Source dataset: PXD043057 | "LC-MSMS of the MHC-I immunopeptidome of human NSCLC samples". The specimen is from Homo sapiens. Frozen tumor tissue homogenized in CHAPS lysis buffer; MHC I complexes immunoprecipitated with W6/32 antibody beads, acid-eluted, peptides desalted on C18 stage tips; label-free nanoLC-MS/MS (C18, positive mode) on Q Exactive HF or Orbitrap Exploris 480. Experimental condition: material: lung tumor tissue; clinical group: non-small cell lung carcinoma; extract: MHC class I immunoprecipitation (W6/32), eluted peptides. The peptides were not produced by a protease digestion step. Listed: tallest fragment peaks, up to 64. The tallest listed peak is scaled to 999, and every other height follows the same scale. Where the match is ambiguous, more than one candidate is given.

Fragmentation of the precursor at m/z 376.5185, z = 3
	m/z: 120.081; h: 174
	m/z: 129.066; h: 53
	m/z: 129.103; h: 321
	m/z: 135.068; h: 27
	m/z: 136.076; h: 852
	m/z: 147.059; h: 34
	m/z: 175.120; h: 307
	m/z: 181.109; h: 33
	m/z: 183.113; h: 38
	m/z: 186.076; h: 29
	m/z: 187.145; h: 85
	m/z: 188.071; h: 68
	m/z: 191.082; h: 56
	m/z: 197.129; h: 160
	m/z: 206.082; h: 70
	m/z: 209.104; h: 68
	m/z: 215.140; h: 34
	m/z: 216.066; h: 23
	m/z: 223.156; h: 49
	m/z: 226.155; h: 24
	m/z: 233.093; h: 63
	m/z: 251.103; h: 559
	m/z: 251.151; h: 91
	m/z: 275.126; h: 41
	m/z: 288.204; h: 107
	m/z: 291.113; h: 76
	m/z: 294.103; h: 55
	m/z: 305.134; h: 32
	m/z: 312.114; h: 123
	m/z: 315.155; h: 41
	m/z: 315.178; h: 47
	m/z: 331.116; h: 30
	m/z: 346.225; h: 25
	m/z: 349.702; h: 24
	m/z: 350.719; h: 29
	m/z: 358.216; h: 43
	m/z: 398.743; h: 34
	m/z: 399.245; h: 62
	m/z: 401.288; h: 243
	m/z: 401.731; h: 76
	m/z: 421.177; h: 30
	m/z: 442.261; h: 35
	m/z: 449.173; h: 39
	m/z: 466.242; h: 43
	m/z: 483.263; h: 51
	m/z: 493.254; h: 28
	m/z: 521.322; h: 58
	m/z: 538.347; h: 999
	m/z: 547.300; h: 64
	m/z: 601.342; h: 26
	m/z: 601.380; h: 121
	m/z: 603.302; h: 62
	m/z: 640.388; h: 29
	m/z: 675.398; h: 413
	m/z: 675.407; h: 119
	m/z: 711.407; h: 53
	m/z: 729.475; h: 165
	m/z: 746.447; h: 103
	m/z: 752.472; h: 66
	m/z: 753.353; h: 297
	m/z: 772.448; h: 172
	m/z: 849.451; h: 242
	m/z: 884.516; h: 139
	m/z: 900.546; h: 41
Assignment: DYCAHHLIR [very high]
Chemical formula: C49H74N16O13S
Calculated monoisotopic mass: 1126.5342 Da
Mass error: -0.5 ppm
Share of listed intensity explained: 52%
Backbone bonds with an ion: 7 of 8
Source protein: NADH dehydrogenase [ubiquinone] 1 beta subcomplex subunit 7 (NDUFB7, P17568)
Residues the ladder does not order: D1-Y2
Peak labels:
	m/z: 120.081; h: 174; ann: ?
	m/z: 129.066; h: 53; ann: ?
	m/z: 129.103; h: 321; ann: ?
	m/z: 135.068; h: 27; ann: ?
	m/z: 136.076; h: 852; ann: imm Y
	m/z: 147.059; h: 34; ann: ?
	m/z: 175.120; h: 307; ann: y1
	m/z: 181.109; h: 33; ann: int AH-28
	m/z: 183.113; h: 38; ann: ?
	m/z: 186.076; h: 29; ann: ?
	m/z: 187.145; h: 85; ann: ?
	m/z: 188.071; h: 68; ann: ?
	m/z: 191.082; h: 56; ann: ?
	m/z: 197.129; h: 160; ann: ?
	m/z: 206.082; h: 70; ann: ?
	m/z: 209.104; h: 68; ann: int AH
	m/z: 215.140; h: 34; ann: ?
	m/z: 216.066; h: 23; ann: ?
	m/z: 223.156; h: 49; ann: int HL-28
	m/z: 226.155; h: 24; ann: ?
	m/z: 233.093; h: 63; ann: ?
	m/z: 251.103; h: 559; ann: a2
	m/z: 251.151; h: 91; ann: int HL
	m/z: 275.126; h: 41; ann: int HH
	m/z: 288.204; h: 107; ann: y2
	m/z: 291.113; h: 76; ann: ?
	m/z: 294.103; h: 55; ann: ?
	m/z: 305.134; h: 32; ann: ?
	m/z: 312.114; h: 123; ann: int CAH
	m/z: 315.155; h: 41; ann: ?
	m/z: 315.178; h: 47; ann: ?
	m/z: 331.116; h: 30; ann: ?
	m/z: 346.225; h: 25; ann: ?
	m/z: 349.702; h: 24; ann: ?
	m/z: 350.719; h: 29; ann: ?
	m/z: 358.216; h: 43; ann: ?
	m/z: 398.743; h: 34; ann: ?
	m/z: 399.245; h: 62; ann: ?
	m/z: 401.288; h: 243; ann: y3
	m/z: 401.731; h: 76; ann: ?
	m/z: 421.177; h: 30; ann: ?
	m/z: 442.261; h: 35; ann: ?
	m/z: 449.173; h: 39; ann: int CAHH
	m/z: 466.242; h: 43; ann: ?
	m/z: 483.263; h: 51; ann: ?
	m/z: 493.254; h: 28; ann: ?
	m/z: 521.322; h: 58; ann: y4-17
	m/z: 538.347; h: 999; ann: y4
	m/z: 547.300; h: 64; ann: ?
	m/z: 601.342; h: 26; ann: ?
	m/z: 601.380; h: 121; ann: ?
	m/z: 603.302; h: 62; ann: ?
	m/z: 640.388; h: 29; ann: ?
	m/z: 675.398; h: 413; ann: ?
	m/z: 675.407; h: 119; ann: y5
	m/z: 711.407; h: 53; ann: ?
	m/z: 729.475; h: 165; ann: ?
	m/z: 746.447; h: 103; ann: y6
	m/z: 752.472; h: 66; ann: ?
	m/z: 753.353; h: 297; ann: ?
	m/z: 772.448; h: 172; ann: ?
	m/z: 849.451; h: 242; ann: y7
	m/z: 884.516; h: 139; ann: ?
	m/z: 900.546; h: 41; ann: ?